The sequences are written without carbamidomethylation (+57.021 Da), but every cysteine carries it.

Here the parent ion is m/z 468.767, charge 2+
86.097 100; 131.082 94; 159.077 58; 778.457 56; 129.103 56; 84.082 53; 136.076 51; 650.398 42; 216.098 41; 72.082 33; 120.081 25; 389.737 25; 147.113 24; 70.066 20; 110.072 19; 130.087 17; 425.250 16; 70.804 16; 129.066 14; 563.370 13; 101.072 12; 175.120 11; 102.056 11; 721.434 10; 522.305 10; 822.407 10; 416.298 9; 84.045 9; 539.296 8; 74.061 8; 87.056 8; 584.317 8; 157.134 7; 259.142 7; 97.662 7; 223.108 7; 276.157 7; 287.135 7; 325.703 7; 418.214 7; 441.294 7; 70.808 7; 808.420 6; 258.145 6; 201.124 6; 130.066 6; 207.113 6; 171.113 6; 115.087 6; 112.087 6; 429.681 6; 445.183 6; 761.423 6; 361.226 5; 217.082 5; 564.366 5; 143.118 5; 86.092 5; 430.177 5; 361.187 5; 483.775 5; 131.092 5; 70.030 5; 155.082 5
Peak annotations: imm. L/I 86.10, a2+ 131.08, b2+ 159.08, y7+ 778.46, y1-H2O+ 129.10, imm. K-NH3 84.08, y5+ 650.40, b3+ 216.10, imm. F 120.08, y7++ 389.74, y1+ 147.11, y1-NH3+ 130.09, y8++ 425.25, AG internal 129.07, y4+ 563.37, AG-CO internal 101.07, y6+ 721.43, y3+ 416.30, a4+ 259.14, b4+ 287.14, y5++ 325.70, imm. R-NH3 112.09, y7-NH3+ 761.42, y6++ 361.23, y1-NH3+ isotope 131.09
Peptide call: SAGASFLRK (0.99)
Calculated monoisotopic mass: 935.5189 Da; Backbone bonds with an ion: 7 of 8; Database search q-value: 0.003; Neutral mass: 935.519 Da; Residues the ladder does not order: L7-R8

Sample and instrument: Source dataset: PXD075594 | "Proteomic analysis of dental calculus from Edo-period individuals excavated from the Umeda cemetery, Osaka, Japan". Palaeoproteomic analysis of dental calculus from premodern commoners buried in an urban cemetery, used to identify dietary proteins and assess the accessibility of food items. Calculus from each individual was extracted separately, and EDTA and pellet fractions were analysed by LC-MS/MS alongside bone collagen stable isotope analysis. Sample details: organism: Homo sapiens; material: dental calculus (archaeological). Digestion was done with trypsin. Spectra were recorded on Q Exactive Plus using HCD fragmentation.